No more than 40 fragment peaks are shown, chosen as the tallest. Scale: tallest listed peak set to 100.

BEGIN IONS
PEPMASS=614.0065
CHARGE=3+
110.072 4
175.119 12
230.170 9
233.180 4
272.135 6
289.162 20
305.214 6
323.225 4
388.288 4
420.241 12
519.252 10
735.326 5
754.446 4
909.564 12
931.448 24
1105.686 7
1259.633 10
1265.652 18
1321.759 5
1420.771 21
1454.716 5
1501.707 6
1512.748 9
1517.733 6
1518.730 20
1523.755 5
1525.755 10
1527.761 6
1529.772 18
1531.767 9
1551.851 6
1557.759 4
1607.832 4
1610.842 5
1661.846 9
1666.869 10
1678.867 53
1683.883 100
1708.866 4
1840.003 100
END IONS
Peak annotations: 175.119: y1 | 289.162: y2 | 519.252: y4 | 735.326: y6 | 931.448: y8 | 1420.771: y10 | 420.241: b1 | 909.564: b3 | 1105.686: b5 | 1321.759: b7 | 1551.851: b9 | 272.135: y2-NH3 | 1840.003: precursor | 305.214: intact tag
Putative peptide: (+304.21)-DGK(+304.21)PVSETENR (confident, 99%)
Mods: a TMTpro tag on the N-terminus and a TMTpro tag on K3
Calculated monoisotopic mass: 1838.9983 Da
Error: -0.4 ppm
Intensity explained: 42%
Bonds covered: 6 of 10
Protein: RCR-type E3 ubiquitin transferase (MYCBP2, A0A9F5IT34)
Organism: Python bivittatus
Neutral mass: 1838.998 Da

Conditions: The sample under study is from Python bivittatus. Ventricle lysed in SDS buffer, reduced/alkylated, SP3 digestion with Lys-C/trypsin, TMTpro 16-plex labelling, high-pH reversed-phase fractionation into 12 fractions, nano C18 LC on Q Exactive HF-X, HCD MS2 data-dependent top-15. Recorded for this sample: material: heart ventricle tissue; mixed: pooled feeding timepoints (TMT multiplex). Proteolysis was carried out with trypsin. Tandem mass spectra were obtained on Q Exactive HF-X. Peaks come from MaxQuant's processed lists, in which most multiply charged fragments are given as 1+.